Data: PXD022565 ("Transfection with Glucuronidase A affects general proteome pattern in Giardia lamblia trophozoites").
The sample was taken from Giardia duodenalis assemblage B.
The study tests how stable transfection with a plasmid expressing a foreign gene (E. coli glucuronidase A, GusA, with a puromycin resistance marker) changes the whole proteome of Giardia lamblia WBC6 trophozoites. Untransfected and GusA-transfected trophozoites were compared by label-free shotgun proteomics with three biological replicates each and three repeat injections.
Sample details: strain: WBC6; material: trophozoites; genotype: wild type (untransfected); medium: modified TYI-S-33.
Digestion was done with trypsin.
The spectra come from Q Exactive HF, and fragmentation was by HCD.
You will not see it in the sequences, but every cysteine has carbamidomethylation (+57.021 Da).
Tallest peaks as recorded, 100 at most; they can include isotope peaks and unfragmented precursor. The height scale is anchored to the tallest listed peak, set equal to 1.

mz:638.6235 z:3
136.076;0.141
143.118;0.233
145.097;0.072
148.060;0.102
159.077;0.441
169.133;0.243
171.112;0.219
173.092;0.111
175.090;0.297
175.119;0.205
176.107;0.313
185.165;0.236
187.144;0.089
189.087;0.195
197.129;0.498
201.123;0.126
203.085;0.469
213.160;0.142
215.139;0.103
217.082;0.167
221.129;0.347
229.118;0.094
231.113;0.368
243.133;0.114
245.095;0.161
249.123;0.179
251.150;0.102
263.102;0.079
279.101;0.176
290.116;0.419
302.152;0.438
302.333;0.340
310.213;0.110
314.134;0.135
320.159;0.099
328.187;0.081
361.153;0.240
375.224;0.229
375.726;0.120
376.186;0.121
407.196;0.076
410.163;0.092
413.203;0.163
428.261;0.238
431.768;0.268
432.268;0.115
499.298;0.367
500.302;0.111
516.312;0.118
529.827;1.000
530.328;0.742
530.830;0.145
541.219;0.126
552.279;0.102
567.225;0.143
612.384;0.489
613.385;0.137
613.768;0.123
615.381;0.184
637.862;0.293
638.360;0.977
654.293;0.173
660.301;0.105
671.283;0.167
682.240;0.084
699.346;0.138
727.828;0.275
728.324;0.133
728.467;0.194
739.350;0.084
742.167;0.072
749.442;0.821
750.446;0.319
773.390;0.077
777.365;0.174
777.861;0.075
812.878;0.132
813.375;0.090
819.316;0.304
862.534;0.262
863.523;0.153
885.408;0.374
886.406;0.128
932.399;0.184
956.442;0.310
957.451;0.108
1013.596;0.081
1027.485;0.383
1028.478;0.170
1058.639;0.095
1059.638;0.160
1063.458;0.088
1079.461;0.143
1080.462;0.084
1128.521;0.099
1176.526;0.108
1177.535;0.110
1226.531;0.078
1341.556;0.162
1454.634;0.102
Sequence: SAMAVLDFFLHDCKME
Match probability: 0.99
Chemical formula: C84H128N20O25S3 | Calculated mass: 1912.8522 Da | Error: -1.8 ppm | Explained intensity: 19% | Bonds covered: 13 of 15 | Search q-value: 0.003 | Protein's organism: Giardia duodenalis
Ions assigned:
148.060 → y1
279.101 → y2
407.196 → y3
567.225 → y4
819.316 → y6
410.163 → y6^2+
932.399 → y7
1079.461 → y8
1226.531 → y9
613.768 → y9^2+
1341.556 → y10
671.283 → y10^2+
1454.634 → y11
727.828 → y11^2+
777.365 → y12^2+
812.878 → y13^2+
159.077 → b2
290.116 → b3
361.153 → b4
728.324 → y11^2+ isotope
777.861 → y12^2+ isotope
813.375 → y13^2+ isotope
1080.462 → y8 isotope